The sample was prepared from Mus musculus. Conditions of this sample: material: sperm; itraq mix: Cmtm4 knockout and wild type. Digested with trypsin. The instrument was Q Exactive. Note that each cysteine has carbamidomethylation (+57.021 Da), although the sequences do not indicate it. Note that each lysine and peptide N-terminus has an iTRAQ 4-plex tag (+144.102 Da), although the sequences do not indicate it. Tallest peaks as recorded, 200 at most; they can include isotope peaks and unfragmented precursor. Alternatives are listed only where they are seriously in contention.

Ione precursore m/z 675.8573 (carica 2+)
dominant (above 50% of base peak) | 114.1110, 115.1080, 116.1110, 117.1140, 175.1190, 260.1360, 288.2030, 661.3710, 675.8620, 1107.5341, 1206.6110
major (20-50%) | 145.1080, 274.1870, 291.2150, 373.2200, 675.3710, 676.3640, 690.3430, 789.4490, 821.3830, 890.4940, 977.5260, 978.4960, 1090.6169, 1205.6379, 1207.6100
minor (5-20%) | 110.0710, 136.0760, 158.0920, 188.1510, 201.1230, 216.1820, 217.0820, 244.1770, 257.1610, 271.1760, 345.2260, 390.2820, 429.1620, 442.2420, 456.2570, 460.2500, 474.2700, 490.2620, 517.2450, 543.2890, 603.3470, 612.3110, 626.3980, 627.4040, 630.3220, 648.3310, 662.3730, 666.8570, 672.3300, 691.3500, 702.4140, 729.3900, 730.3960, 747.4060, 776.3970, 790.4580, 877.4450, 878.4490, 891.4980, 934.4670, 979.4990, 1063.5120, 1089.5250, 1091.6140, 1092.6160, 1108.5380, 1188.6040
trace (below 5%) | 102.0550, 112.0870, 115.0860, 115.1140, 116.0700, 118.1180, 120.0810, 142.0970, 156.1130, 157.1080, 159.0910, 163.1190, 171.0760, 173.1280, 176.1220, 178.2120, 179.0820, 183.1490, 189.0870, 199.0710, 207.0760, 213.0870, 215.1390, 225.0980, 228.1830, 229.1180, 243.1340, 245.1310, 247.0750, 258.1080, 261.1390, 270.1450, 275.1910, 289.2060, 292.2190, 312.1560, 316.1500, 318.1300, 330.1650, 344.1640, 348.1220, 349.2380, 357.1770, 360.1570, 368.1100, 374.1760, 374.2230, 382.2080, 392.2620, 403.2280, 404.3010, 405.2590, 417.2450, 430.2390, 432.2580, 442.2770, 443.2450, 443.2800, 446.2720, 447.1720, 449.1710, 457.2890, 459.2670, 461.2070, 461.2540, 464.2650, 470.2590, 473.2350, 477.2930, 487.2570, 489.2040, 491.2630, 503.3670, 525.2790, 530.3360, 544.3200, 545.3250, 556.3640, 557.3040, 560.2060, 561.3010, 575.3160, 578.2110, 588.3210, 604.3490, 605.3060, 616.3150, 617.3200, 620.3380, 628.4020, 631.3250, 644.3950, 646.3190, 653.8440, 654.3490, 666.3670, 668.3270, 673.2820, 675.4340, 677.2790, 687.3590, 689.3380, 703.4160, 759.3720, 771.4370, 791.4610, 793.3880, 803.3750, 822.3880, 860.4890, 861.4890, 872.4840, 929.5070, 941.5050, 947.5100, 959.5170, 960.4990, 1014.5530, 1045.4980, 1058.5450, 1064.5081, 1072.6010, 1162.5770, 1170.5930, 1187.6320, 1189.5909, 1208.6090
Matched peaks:
y1 +R	175.12
y2 +L	288.20
y3 +E	417.25
y5 +ML	661.37
y6 +D	776.40
y7 +T	877.45
y8 +T	978.50
y9 +E	1107.53
b1 +V	244.18
b2 +E	373.22
b3 +T	474.27
b4 +T	575.32
b5 +D	690.34
b6 +M	821.38
b7 +L	934.47
b8 +E	1063.51
y1-18	157.11
y1-17	158.09
y2-17	271.18
y6-17	759.37
y9-18	1089.53
b3-18	456.26
b4-18	557.30
b5-18	672.33
b6-18	803.38
b8-18	1045.50
a1	216.18
a2	345.23
a3	446.27
a6	793.39
precursor-18^2	666.86
internal TD-28	189.09
internal TD-18	199.07
internal LE-28	215.14
internal TD	217.08
internal LE	243.13
internal ML	245.13
internal DM	247.08
internal TTD	318.13
internal TDM	348.12
internal DML	360.16
internal MLE	374.18
internal ETTD	447.17
internal TTDM	449.17
internal TDML	461.21
internal MLEL	487.26
internal DMLE	489.20
imm E	102.06
imm R-17	112.09
whole tag	145.11
reporter ion	114.11
reporter ion	115.11
reporter ion	115.11
reporter ion	116.11
reporter ion	117.11
reporter ion isotope	118.12
y1 isotope	176.12
y2 isotope	289.21
b2 isotope	374.22
y5 isotope	662.37
b5 isotope	691.35
b6 isotope	822.39
y7 isotope	878.45
y8 isotope	979.50
b8 isotope	1064.51
y9 isotope	1108.54
Sequence: VETTDMLELR
Conf.: secure
PTMs: only the fixed ones
Monoisotopic mass: 1349.6983 Da
Error: +1.3 ppm
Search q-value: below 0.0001
Protein match: Dynein axonemal heavy chain 7 (Dnah7c, A0A087WR13)
Location: 617-626
Taxon: Mus musculus
Precursor neutral mass: 1349.700 Da
Residues the ladder does not order: none